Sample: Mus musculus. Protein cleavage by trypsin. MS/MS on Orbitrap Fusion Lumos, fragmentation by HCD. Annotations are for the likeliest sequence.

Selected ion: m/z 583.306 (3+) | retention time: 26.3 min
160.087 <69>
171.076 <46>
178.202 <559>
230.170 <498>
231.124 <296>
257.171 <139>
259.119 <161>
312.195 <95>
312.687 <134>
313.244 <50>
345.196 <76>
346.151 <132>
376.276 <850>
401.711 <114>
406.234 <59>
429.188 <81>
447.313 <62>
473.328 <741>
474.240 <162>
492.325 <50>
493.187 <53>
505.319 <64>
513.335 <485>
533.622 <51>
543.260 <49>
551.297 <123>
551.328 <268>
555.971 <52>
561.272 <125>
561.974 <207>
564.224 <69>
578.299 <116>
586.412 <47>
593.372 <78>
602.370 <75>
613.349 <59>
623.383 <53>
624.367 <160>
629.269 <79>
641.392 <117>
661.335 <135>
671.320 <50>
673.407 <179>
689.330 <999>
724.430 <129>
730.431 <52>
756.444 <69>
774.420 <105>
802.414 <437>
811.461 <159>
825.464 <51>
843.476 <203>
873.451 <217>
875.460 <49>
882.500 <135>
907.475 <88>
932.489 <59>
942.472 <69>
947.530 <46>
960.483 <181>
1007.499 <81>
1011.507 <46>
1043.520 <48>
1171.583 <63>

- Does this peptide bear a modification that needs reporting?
  The answer is yes: a TMT 6/10/11-plex tag on the N-terminus, oxidation on M8 and a TMT 6/10/11-plex tag on K11.

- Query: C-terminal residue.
  Lysine (K)

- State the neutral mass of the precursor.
  Using (m/z − 1.00728) × 3, the mass is 1746.896 Da.

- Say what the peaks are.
  * 376.276 = y1
* 513.335 = y2
* 257.171 = y2++
* 641.392 = y3
* 875.460 = y5
* 474.240 = b2
* 561.272 = b3
* 689.330 = b4
* 802.414 = b5
* 873.451 = b6
* 960.483 = b7
* 623.383 = y3-H2O
* 624.367 = y3-NH3
* 312.687 = y3-NH3++
* 724.430 = y4-CH4SO
* 811.461 = y5-CH4SO
* 882.500 = y6-CH4SO
* 543.260 = b3-H2O
* 671.320 = b4-H2O
* 942.472 = b7-H2O
* 1043.520 = b8-CH4SO
* 1171.583 = b9-CH4SO
* 661.335 = a4
* 774.420 = a5
* 932.489 = a7
* 561.974 = parent-CH4SO+++
* 230.170 = tag ion

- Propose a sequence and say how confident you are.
  [TMT6plex]-EDSQLASM[Oxidation]QHK[TMT6plex]
How sure: firm, 98%

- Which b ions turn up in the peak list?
  b2, b3, b4, b5, b6 and b7.

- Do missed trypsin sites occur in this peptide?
  No.

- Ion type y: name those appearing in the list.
  y1, y2, y3 and y5.